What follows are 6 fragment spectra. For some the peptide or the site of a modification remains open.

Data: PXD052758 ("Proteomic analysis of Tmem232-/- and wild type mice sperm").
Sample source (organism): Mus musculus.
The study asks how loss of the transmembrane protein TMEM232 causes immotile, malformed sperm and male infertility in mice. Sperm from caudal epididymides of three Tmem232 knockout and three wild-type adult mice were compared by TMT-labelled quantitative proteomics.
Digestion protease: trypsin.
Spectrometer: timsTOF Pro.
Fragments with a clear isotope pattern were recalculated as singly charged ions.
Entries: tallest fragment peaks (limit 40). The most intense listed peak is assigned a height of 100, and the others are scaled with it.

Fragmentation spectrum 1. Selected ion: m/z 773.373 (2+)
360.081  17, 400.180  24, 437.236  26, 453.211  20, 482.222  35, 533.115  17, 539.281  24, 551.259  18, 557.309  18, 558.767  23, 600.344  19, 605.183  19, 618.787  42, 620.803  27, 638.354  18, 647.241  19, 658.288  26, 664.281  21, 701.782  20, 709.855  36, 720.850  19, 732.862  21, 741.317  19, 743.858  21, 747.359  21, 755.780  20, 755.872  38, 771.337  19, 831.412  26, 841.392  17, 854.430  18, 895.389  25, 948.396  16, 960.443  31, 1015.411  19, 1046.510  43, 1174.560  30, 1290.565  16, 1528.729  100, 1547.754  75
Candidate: QKDQNTAC(cam)SPLQR
Chance of being right: 90%
Elemental formula: C61H104N22O23S
Theoretical neutral mass: 1544.7365 Da
Backbone bonds with an ion: 4 of 12
Neutral mass: 1544.731 Da
Peak identities: y5 = 600.34, y7 = 831.41, y9 = 1046.51, y10 = 1174.56, b9-H2O = 1015.41

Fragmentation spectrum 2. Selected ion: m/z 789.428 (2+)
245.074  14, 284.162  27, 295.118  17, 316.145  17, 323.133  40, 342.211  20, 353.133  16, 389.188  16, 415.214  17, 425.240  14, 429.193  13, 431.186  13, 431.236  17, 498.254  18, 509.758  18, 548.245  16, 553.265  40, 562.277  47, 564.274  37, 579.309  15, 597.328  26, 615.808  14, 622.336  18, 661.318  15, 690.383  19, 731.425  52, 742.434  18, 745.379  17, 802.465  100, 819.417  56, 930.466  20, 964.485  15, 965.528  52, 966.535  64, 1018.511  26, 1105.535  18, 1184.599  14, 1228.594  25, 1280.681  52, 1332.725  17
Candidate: FVLLSAQGSLMFHK
Chance of being right: 90%
Elemental formula: C74H116N18O18S
Theoretical neutral mass: 1576.8436 Da
Backbone bonds with an ion: 5 of 13
Neutral mass: 1576.841 Da
Peak identities: y3 = 431.24, y4 = 562.28, y7 = 819.42, y9 = 1018.51, y9++ = 509.76, y10 = 1105.54, y10++ = 553.27, y6-NH3 = 745.38, b3-H2O = 342.21

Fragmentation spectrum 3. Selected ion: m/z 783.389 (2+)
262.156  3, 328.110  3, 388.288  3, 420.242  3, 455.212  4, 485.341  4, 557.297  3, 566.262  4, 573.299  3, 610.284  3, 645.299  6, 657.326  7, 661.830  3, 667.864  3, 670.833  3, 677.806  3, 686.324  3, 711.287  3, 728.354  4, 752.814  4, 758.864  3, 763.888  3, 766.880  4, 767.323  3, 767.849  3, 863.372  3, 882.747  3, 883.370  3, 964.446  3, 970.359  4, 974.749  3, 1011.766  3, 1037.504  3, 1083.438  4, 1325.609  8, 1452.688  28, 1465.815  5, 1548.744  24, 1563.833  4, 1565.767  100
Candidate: IKGC(cam)ADNMTLTVSR
Chance of being right: 60%
Neutral mass: 1564.763 Da
Peak identities: y2 = 262.16, y13 = 1452.69, b6 = 645.30, prec = 1565.77

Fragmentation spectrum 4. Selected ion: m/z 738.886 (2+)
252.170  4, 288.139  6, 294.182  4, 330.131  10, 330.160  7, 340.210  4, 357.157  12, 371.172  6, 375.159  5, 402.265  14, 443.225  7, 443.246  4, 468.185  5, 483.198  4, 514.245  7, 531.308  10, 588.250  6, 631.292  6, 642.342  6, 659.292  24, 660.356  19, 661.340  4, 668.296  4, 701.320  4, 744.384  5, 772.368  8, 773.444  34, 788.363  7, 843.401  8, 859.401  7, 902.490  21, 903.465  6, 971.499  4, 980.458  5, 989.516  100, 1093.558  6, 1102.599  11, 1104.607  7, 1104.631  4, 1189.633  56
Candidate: GMVSLSEIEEALAK
Chance of being right: 99%
Elemental formula: C63H109N15O23S
Theoretical neutral mass: 1475.7541 Da
Backbone bonds with an ion: 8 of 13
Neutral mass: 1475.757 Da
Peak identities: y4 = 402.27, y5 = 531.31, y6 = 660.36, y7 = 773.44, y8 = 902.49, y9 = 989.52, y10 = 1102.60, y11 = 1189.63, b3 = 288.14, y6-H2O = 642.34, y8-NH3++ = 443.23, y9-H2O = 971.50, b4-H2O = 357.16, int(EEA) = 330.13

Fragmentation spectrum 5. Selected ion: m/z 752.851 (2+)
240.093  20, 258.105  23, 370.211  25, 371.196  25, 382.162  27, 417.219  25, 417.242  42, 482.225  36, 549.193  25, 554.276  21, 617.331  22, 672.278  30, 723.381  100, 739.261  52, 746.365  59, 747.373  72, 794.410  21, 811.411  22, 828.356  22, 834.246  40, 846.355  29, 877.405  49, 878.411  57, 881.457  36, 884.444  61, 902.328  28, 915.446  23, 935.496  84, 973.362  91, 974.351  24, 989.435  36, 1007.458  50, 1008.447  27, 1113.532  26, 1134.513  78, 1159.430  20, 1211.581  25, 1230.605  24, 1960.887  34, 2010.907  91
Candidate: EQIQEMEAELER
Chance of being right: 99%
Elemental formula: C61H101N17O25S
Theoretical neutral mass: 1503.6875 Da
Backbone bonds with an ion: 6 of 11
Neutral mass: 1503.687 Da
Peak identities: y3 = 417.24, y5 = 617.33, y6 = 746.37, y7 = 877.41, y9 = 1134.51, b2 = 258.11, b3 = 371.20, y8-NH3 = 989.44, b4-NH3 = 482.23

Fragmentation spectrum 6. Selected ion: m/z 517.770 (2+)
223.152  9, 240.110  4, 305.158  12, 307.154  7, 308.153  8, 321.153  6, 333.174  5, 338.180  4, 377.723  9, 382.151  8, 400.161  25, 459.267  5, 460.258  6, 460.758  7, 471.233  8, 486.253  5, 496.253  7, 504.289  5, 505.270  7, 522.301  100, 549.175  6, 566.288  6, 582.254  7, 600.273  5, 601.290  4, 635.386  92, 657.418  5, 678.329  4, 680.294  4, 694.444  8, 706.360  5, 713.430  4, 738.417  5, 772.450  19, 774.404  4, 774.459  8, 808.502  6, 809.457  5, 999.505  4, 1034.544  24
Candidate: DFHISLFR
Chance of being right: 99%
Elemental formula: C49H71N13O12
Theoretical neutral mass: 1033.5345 Da
Backbone bonds with an ion: 5 of 7
Neutral mass: 1033.525 Da
Peak identities: y4 = 522.30, y5 = 635.39, y6 = 772.45, y7++ = 460.26, b3 = 400.16, b5 = 600.27, y2-NH3 = 305.16, y4-H2O = 504.29, y4-NH3 = 505.27, y6-H2O++ = 377.72, b3-H2O = 382.15, prec = 1034.54, int(HIS) = 338.18, y7++ iso1 = 460.76